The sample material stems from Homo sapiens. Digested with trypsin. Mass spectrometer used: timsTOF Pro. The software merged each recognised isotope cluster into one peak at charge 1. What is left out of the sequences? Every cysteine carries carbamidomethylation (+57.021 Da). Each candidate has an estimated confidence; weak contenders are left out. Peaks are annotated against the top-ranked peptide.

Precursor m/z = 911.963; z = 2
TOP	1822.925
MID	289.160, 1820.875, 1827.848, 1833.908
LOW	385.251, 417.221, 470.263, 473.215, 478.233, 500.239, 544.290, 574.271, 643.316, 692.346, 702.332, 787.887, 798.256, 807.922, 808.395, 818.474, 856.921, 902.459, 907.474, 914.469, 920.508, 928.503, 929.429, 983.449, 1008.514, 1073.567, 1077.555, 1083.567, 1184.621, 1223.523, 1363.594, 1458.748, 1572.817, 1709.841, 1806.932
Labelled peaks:
289.160,y2
808.395,y7
1008.514,y9
1709.841,y15
574.271,b5
702.332,b6
928.503,b8
1822.925,p
Ranked matches:
1. IHDHAQLLSGISFN[Deamidated]NR - likely
Observed mass: 1821.911 Da